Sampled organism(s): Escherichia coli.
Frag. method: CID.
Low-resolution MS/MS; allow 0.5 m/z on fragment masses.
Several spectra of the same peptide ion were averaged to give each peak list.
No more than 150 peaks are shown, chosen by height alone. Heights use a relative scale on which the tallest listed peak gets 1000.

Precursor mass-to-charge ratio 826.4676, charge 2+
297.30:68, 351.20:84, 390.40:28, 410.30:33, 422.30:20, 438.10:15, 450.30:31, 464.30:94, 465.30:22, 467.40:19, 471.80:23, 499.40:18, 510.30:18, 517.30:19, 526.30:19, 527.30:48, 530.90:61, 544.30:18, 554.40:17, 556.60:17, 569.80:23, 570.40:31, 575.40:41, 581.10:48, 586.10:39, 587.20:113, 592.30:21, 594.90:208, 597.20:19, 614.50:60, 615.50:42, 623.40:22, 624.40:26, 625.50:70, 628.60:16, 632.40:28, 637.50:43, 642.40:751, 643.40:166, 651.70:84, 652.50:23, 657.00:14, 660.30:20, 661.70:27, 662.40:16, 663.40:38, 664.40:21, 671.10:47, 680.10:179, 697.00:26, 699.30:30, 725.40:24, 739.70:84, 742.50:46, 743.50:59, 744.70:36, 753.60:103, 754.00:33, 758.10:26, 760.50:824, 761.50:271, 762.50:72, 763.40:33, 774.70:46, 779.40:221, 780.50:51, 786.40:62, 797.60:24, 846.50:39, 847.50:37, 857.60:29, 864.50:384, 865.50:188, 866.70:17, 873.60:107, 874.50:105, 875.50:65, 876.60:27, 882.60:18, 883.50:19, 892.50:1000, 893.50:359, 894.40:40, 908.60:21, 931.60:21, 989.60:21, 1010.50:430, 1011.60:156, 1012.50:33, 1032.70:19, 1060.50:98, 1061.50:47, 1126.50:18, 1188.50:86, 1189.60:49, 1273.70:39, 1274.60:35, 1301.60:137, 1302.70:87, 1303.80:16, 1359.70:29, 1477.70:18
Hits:
  RGTVIDHIPAQIGFK | 0.99
Mods: none
Monoisotopic mass: 1650.9206 Da
Bonds covered: 10 of 14
Source protein: Aspartate carbamoyltransferase regulatory chain (pyrI, P0A7F3)
Position in protein: 14-28
Species: Escherichia coli
Order taken from the database: R1-I5
Fragment assignments:
892.50  b8
760.50  y7
642.40  b6
1010.50  y9
864.50  a8
893.50  b8 iso1
779.40  b7
594.90  b11²⁺
680.10  b13²⁺
643.40  b6 iso1
1011.60  y9 iso1
1301.60  b12
873.60  y8
753.60  b14²⁺
1060.50  b10
464.30  y4
1302.70  b12 iso1
1188.50  b11
739.70  y14-H2O²⁺
351.20  y3
651.70  b12²⁺
625.50  b6-NH3
297.30  b3-H2O
614.50  a6
743.50  y7-NH3
780.50  b7 iso1
1189.60  b11 iso1
527.30  b5
1061.50  b10 iso1
575.40  y5-NH3
1273.70  a12
663.40  y6
624.40  b6-H2O
465.30  y4 iso1
592.30  y5
664.40  y6 iso1
989.60  b9